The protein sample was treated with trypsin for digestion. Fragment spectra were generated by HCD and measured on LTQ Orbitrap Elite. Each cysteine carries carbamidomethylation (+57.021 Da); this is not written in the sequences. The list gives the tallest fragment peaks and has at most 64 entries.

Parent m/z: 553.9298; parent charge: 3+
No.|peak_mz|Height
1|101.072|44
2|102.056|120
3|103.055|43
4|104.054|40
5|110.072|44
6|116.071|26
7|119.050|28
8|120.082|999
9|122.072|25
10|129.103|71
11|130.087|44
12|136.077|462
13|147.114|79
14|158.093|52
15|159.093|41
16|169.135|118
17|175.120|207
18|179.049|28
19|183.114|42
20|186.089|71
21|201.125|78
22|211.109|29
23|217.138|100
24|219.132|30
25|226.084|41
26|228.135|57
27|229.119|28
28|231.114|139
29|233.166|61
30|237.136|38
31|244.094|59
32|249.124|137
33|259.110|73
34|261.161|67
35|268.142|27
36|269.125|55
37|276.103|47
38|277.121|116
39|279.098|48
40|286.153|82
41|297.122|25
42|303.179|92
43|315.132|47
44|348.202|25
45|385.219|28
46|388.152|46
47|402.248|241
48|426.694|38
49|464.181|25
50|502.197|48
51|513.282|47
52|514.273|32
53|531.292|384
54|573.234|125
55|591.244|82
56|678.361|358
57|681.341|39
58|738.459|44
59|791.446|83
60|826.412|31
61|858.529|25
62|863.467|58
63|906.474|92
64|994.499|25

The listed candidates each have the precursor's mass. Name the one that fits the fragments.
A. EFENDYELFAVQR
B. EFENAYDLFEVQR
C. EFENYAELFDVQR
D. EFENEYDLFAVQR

B, that is, EFENAYDLFEVQR. Matched ions (b and y): 5 for A, 9 for B, 5 for C and 4 for D.

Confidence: confident
What each peak is: 175.12 is y1, 303.18 is y2, 402.25 is y3, 531.29 is y4, 678.36 is y5, 791.45 is y6, 906.47 is y7, 277.12 is b2, 591.24 is b5, 158.09 is y1-NH3, 286.15 is y2-NH3, 385.22 is y3-NH3, 513.28 is y4-H2O, 259.11 is b2-H2O, 388.15 is b3-H2O, 502.20 is b4-H2O, 573.23 is b5-H2O, 102.06 is a1, 249.12 is a2, 186.09 is int(NA), 201.13 is int(DL-CO), 226.08 is int(EN-H2O), 228.14 is int(VQ), 229.12 is int(DL), 233.17 is int(LF-CO), 244.09 is int(EN), 261.16 is int(LF), 279.10 is int(YD), 297.12 is int(ENA-H2O), 315.13 is int(ENA), 464.18 is int(NAYD), 101.07 is imm(Q), 120.08 is imm(F), 136.08 is imm(Y)